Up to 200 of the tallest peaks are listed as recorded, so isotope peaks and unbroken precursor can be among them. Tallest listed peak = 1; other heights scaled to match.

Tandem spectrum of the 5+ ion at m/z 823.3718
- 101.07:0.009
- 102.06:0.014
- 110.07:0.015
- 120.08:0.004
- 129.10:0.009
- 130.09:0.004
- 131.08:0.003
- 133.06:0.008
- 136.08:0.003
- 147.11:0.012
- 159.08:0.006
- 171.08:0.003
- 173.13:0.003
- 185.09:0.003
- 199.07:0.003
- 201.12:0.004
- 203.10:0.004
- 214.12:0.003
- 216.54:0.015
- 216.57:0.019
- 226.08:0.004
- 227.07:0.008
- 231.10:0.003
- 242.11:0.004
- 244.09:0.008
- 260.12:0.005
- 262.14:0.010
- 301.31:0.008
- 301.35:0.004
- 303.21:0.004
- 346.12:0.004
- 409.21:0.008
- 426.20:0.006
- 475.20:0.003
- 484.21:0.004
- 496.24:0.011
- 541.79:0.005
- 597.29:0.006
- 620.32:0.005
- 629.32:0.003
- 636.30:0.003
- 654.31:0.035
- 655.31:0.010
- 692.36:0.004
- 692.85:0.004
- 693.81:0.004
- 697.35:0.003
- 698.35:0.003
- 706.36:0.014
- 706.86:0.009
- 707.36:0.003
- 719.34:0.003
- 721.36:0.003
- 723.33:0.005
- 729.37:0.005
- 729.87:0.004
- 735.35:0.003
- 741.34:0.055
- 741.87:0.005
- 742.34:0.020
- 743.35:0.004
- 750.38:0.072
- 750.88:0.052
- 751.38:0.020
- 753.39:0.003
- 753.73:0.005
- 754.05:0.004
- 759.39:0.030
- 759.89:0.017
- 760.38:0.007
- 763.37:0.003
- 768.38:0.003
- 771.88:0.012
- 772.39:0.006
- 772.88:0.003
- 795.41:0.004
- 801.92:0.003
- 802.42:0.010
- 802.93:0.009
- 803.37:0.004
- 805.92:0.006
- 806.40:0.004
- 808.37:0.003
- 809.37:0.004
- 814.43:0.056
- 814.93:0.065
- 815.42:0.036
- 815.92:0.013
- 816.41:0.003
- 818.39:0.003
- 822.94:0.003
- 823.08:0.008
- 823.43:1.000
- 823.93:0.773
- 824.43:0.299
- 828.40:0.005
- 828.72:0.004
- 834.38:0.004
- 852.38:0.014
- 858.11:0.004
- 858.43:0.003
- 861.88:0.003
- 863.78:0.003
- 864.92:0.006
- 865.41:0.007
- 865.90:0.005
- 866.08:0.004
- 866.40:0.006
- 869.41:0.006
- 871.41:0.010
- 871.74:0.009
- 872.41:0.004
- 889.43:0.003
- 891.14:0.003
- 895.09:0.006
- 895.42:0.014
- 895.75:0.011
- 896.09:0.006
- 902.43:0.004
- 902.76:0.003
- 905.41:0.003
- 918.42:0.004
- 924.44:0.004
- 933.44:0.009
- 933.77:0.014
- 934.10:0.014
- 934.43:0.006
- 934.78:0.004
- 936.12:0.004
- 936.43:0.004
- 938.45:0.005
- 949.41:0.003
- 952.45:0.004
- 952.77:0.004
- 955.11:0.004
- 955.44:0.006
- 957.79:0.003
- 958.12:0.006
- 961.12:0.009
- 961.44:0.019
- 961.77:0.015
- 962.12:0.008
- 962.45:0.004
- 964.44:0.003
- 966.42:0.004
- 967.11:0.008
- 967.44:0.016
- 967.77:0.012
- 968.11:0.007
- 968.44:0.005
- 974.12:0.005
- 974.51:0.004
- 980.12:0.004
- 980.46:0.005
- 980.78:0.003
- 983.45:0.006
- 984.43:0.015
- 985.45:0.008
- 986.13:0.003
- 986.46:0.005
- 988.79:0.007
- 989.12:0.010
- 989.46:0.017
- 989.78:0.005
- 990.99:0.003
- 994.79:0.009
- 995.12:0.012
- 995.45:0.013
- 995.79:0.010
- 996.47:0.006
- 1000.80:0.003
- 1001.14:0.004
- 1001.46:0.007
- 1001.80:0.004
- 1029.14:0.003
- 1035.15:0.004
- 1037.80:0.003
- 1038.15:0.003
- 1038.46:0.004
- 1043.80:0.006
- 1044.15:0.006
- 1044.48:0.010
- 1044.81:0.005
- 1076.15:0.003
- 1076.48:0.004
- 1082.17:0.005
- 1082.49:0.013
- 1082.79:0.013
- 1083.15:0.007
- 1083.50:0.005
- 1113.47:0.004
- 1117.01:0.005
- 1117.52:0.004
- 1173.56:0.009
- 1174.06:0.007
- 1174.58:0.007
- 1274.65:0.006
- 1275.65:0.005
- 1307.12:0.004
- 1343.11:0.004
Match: TGTLTQNRMTVAHMWFDNQIHEADTTEDQSGTSFDK (very high, 99%)
PTMs: none; Chemical formula: C173H262N50O63S2; Monoisotopic mass: 4111.8276 Da; Error: -1.2 ppm; Intensity explained: 15%; Taxon: Mus musculus; Order not fixed by the main ion series: T1-G2, L4-A12, D17-Q19
Peak identities: 147.11 = y1 | 262.14 = y2 | 409.21 = y3 | 496.24 = y4 | 597.29 = y5 | 654.31 = y6 | 741.34 = y7 | 869.41 = y8 | 984.43 = y9 | 1113.47 = y10 | 159.08 = b2 | 260.12 = b3 | 1274.65 = b12 | 706.36 = b13(2+) | 771.88 = b14(2+) | 864.92 = b15(2+) | 938.45 = b16(2+) | 1117.01 = b19(2+) | 1173.56 = b20(2+) | 828.40 = b21(3+) | 871.41 = b22(3+) | 895.09 = b23(3+) | 933.44 = b24(3+) | 967.11 = b25(3+) | 1000.80 = b26(3+) | 1043.80 = b27(3+) | 129.10 = y1-H2O | 130.09 = y1-NH3 | 636.30 = y6-H2O | 723.33 = y7-H2O | 852.38 = y8-NH3 | 426.20 = y8-H2O(2+) | 966.42 = y9-H2O | 484.21 = y9-NH3(2+) | 242.11 = b3-H2O | 698.35 = b7-H2O | 629.32 = b12-NH3(2+) | 697.35 = b13-H2O(2+) | 763.37 = b14-NH3(2+) | 131.08 = a2 | 346.12 = internal TED | 101.07 = Imm-Q | 102.06 = Imm-E | 110.07 = Imm-H | 120.08 = Imm-F | 655.31 = y6+i | 706.86 = b13(2+)+i | 707.36 = b13(2+)+2i | 742.34 = y7+i | 743.35 = y7+2i | 871.74 = b22(3+)+i | 895.42 = b23(3+)+i | 933.77 = b24(3+)+i | 934.10 = b24(3+)+2i | 934.43 = b24(3+)+3i | 967.44 = b25(3+)+i | 967.77 = b25(3+)+2i | 968.11 = b25(3+)+3i | 1001.14 = b26(3+)+i | 1117.52 = b19(2+)+i | 1174.06 = b20(2+)+i | 1275.65 = b12+i

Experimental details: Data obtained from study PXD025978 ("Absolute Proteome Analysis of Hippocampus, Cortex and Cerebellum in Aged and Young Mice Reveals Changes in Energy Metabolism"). The biological material was derived from Mus musculus. Experimental condition: strain: C57BL/10J; extract: SDS lysate, MED FASP LysC and trypsin digest. Digestion was done with trypsin. The spectra come from Q Exactive HF, and fragmentation was by HCD.